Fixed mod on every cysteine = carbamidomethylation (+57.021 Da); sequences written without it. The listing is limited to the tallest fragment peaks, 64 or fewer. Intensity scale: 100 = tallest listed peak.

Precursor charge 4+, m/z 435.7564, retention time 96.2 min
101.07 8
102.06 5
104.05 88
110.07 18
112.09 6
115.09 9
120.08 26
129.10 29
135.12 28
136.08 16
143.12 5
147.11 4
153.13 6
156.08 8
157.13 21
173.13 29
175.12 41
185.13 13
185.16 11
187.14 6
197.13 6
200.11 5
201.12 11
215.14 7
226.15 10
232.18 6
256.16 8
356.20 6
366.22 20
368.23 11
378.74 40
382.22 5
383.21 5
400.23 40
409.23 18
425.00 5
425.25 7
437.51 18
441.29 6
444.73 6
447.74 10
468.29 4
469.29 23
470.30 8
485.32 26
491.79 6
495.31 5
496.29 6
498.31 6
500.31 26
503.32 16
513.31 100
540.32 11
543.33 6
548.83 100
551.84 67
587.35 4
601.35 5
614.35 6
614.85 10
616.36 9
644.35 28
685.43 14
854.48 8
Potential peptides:
- (carb)-RVTIMPKDIQLARR: secure, 99%
Mods: carbamylation on the N-terminus
Monoisotopic mass: 1738.9988 Da
Mass error: -1.3 ppm
Matched intensity: 65%
Backbone bonds with an ion: 9 of 13
Observed mass: 1738.996 Da
Order not fixed by the main ion series: V2-T3, K7-D8, L11-R13
Annotated peaks:
imm. Q: 101.07
imm. M: 104.05
imm. R-NH3: 112.09
internal LA-CO: 157.13
internal VT-CO: 173.13
y1+: 175.12
internal LA: 185.13
b1+: 200.11
internal VT: 201.12
y5+++: 215.14
internal PK: 226.15
y9+++: 366.22
y6++: 378.74
b3-H2O+: 382.22
b3-NH3+: 383.21
b3+: 400.23
b10+++: 409.23
internal QLAR: 469.29
a4+: 485.32
y8-NH3++: 491.79
b4-H2O+: 495.31
b4-NH3+: 496.29
y4-NH3+: 498.31
y8++: 500.31
b4+: 513.31
y9-NH3++: 540.32
y9++: 548.83
y10++: 614.35
a5+: 616.36
b5+: 644.35
y7-NH3+: 854.48

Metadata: Organism(s): Homo sapiens. The proteins underwent trypsin digestion. Peptides were fragmented with HCD.